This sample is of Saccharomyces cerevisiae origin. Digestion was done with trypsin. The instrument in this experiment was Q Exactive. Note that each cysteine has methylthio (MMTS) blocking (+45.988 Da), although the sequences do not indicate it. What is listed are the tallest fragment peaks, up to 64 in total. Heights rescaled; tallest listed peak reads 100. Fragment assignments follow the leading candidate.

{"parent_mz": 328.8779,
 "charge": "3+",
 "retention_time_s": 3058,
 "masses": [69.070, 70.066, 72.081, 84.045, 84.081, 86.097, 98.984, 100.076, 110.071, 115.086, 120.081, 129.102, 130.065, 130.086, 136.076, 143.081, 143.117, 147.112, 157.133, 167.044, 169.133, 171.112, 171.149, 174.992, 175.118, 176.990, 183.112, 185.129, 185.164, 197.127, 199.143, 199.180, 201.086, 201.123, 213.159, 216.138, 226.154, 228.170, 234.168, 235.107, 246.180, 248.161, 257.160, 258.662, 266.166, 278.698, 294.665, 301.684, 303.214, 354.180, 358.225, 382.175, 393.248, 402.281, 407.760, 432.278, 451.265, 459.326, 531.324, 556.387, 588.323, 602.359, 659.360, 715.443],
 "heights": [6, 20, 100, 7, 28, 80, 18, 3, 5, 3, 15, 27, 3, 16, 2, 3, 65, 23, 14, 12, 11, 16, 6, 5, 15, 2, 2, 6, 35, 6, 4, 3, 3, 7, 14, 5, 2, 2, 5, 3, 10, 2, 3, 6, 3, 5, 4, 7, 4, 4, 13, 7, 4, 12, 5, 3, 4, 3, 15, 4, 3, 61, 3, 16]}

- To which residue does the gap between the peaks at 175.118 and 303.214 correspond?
  A residue mass of 128.095, that of lysine (K), matches the observed gap of 128.096.

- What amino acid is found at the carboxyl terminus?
  Arginine, R.

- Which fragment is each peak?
  72.081: imm(V); 84.045: imm(E-H2O); 84.081: imm(K-NH3); 86.097: imm(L/I); 143.117: a2; 157.133: int(LA-CO); 171.112: b2; 171.149: int(VV-CO); 175.118: y1; 185.129: int(LA); 185.164: int(VL-CO); 199.143: int(VV); 201.086: int(AE); 213.159: int(VL); 228.170: int(VK); 257.160: y4-H2O 2+; 266.166: y4 2+; 301.684: y5 2+; 303.214: y2; 358.225: y6 2+; 402.281: y3; 407.760: y7 2+; 531.324: y4; 602.359: y5; 715.443: y6

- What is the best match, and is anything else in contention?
  AVVLAEVKR
Estimated confidence: 99%
Could also be: none